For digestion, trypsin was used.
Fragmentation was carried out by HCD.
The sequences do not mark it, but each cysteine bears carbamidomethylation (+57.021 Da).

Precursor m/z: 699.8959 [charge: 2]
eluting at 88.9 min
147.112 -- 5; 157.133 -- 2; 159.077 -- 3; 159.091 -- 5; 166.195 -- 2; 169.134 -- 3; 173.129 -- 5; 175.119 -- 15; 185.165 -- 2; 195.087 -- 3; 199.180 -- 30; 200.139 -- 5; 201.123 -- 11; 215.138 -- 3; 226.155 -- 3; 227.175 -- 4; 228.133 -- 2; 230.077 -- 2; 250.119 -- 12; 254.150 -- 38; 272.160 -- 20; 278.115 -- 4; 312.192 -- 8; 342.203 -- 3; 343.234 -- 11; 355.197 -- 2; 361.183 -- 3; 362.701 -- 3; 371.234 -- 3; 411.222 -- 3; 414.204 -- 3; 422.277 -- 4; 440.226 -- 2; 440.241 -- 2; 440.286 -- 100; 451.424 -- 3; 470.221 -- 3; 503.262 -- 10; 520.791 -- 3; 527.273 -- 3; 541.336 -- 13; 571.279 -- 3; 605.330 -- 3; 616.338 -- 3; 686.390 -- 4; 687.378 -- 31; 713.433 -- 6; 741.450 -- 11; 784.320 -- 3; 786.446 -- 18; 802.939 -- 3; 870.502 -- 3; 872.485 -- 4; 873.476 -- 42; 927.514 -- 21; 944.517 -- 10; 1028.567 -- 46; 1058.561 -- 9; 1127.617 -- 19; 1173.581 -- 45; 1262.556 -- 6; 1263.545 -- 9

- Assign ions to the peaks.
  y1 = 147.112; b2 = 159.077; int(SI-28) = 173.129; int(SI) = 201.123; int(LT) = 215.138; b3-18 = 254.150; b3 = 272.160; int(LTP) = 312.192; y3 = 343.234; b4 = 371.234; y4-18 = 422.277; y4 = 440.286; y5 = 541.336; y7 = 741.450; y8 = 870.502; y9 = 927.514; y10 = 1028.567; y11 = 1127.617

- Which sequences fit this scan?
  ASIVTGESLTPPVK
Confidence: 99%

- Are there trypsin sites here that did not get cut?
  No, none.